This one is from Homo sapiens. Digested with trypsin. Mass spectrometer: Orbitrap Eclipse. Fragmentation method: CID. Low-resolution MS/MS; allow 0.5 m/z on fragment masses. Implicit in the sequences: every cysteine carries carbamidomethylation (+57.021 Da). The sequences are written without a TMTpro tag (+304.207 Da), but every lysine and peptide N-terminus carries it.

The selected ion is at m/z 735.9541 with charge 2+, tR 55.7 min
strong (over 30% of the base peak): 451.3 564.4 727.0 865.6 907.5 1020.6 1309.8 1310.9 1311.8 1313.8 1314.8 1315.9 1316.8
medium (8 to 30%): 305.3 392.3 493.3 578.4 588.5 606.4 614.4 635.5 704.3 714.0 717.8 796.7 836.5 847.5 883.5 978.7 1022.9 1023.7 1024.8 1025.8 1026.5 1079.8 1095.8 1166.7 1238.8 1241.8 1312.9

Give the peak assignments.
451.3: y(1) +K
564.4: y(2) +L
635.5: y(3) +A
865.6: y(5) +ET
978.7: y(6) +I
1079.8: y(7) +T
392.3: b(1) +S
493.3: b(2) +T
606.4: b(3) +I
836.5: b(5) +ET
907.5: b(6) +A
1020.6: b(7) +L
847.5: y(5)-H2O
588.5: b(3)-H2O
578.4: a(3)
727.0: p-H2O(2+)

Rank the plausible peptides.
STIETALK, probability 99%

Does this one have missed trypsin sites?
The peptide contains none.

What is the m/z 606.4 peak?
mz=606.4; ion=b(3); description=the first 3 residues (STI), charge 1+

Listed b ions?
b1, b2, b3, b5, b6 and b7.

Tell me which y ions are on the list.
y1, y2, y3, y5, y6 and y7.